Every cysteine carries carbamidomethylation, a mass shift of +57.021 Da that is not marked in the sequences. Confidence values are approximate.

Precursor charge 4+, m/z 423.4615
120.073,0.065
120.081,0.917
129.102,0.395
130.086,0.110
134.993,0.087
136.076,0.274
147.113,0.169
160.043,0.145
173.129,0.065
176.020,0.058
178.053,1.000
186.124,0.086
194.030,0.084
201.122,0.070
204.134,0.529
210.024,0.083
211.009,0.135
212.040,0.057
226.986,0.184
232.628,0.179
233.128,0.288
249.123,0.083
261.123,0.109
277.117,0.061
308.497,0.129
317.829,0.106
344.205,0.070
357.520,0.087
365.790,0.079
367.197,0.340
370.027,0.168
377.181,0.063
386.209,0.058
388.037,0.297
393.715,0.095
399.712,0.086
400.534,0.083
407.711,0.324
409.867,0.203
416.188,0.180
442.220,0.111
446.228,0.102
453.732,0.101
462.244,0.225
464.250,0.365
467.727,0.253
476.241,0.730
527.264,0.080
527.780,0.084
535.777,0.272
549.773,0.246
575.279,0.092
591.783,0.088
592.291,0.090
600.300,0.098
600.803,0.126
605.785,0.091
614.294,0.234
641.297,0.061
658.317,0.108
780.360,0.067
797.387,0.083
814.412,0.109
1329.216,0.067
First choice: [Carbamyl]-TRDLERHFEPYGK - 85%
Modifications: carbamylation on the N-terminus
Calculated mass: 1689.8223 Da
Share of listed intensity explained: 59%
Observed mass: 1689.817 Da
Identified fragments: {"imm F": 120.08, "y1-H2O+": 129.10, "y1-NH3+": 130.09, "imm Y": 136.08, "y1+": 147.11, "y2-H2O+": 186.12, "y2+": 204.13, "y4++": 232.63, "int. PY-CO": 233.13, "int. FE-CO": 249.12, "int. PY": 261.12, "int. FE": 277.12, "b7+++": 317.83, "y3+": 367.20, "b6++": 407.71, "b9+++": 409.87, "b3+": 416.19, "b10+++": 442.22, "y4+": 464.25, "b7-NH3++": 467.73, "b7++": 476.24, "b8++": 549.77, "y5-H2O+": 575.28, "b9-NH3++": 605.79, "b9++": 614.29, "b5+": 658.32, "b6-NH3+": 797.39, "b6+": 814.41}

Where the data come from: The sample was obtained from Arabidopsis thaliana. Sample details: strain: Col-0; material: seedlings; time: 2 weeks old. Proteolytic enzyme: trypsin. Fragmentation by HCD; spectra measured on Q Exactive.